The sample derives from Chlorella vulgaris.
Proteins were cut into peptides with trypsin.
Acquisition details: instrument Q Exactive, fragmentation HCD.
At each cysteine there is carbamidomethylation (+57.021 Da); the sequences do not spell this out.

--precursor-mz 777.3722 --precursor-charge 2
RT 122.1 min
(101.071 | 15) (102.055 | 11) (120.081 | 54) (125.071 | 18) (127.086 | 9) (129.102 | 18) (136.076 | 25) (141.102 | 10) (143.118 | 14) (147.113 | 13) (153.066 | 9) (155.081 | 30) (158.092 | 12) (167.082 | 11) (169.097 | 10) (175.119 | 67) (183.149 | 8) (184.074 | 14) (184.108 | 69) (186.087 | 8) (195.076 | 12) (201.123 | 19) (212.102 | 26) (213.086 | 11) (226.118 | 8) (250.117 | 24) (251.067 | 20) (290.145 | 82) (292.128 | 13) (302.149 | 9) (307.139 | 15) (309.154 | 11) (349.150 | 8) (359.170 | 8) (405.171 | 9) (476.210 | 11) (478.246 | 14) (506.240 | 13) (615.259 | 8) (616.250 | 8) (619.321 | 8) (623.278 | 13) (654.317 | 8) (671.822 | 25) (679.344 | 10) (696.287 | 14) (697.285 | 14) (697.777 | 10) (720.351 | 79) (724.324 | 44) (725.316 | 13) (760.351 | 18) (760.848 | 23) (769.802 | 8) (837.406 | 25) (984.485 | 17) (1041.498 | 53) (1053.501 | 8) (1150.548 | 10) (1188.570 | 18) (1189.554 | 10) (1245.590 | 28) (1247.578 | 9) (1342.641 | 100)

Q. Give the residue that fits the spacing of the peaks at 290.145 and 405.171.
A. Difference 115.026, in line with aspartate (D) (residue mass 115.027).

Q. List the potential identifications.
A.
1) NPPGFGFITFADDR: very high, 99%

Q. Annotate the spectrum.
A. 120.081 immonium F, 127.086 int PG-CO, 155.081 int PG, 158.092 y1-NH3, 175.119 y1, 184.108 a2, 195.076 b2-NH3, 212.102 b2, 290.145 y2, 292.128 b3-NH3, 302.149 int PGF, 309.154 b3, 349.150 b4-NH3, 359.170 int PGFG, 405.171 y3, 476.210 y4, 506.240 int PGFGF, 619.321 int PGFGFI, 623.278 y5, 671.822 y12 2+, 720.351 y13 2+, 724.324 y6, 837.406 y7, 984.485 y8, 1041.498 y9, 1188.570 y10, 1245.590 y11, 1247.578 b12-NH3, 1342.641 y12

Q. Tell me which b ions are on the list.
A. b2 and b3.

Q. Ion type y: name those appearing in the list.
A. y1, y2, y3, y4, y5, y6, y7, y8, y9, y10, y11, y12 and y13.

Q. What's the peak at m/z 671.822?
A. mz=671.822; ion=y12 2+; description=the last 12 residues (PGFGFITFADDR), charge 2+